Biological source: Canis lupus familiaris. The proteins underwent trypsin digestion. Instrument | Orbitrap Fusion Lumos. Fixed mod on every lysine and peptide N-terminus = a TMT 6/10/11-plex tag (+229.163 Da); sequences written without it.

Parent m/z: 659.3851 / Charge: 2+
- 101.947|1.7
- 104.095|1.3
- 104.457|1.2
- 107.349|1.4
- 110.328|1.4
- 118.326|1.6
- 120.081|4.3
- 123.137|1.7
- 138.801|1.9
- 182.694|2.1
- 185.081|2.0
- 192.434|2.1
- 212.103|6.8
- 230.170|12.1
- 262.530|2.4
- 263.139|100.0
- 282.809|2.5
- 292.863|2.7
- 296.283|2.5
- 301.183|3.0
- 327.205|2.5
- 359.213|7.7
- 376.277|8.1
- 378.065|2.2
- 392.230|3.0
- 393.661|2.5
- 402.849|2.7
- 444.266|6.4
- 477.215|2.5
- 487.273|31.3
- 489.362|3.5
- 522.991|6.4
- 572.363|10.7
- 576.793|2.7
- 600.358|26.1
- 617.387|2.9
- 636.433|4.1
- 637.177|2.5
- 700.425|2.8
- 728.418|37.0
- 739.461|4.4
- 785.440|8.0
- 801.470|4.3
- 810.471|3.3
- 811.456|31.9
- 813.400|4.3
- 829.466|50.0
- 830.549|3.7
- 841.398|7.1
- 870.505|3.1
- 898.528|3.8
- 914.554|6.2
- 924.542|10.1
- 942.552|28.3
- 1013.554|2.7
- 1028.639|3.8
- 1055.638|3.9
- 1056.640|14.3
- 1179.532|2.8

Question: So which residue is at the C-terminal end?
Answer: F = phenylalanine.

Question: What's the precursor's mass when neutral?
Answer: 1316.756 Da, where the mass equals 2 times (m/z − 1.00728).

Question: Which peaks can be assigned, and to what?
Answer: 263.139 = y2+, 829.466 = b5+, 728.418 = b4+, 811.456 = b5-H2O+, 487.273 = b2+, 942.552 = b6+, 600.358 = b3+, 230.170 = tag ion, 572.363 = a3+, 924.542 = b6-H2O+, 359.213 = b1+, 914.554 = a6+, 120.081 = Imm-F, 801.470 = a5+, 1055.638 = b7+, 700.425 = a4+

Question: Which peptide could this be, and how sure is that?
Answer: EQLQTLIPF [confident]

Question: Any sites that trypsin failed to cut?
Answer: There are none.

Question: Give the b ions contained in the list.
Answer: b1, b2, b3, b4, b5, b6 and b7.

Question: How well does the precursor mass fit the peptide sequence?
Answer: We calculate m/z 659.3844, so the error is +1.0 ppm.

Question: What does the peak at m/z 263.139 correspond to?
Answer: The signal at m/z 263.139 is annotated y2+: the last 2 residues (PF), charge 1+.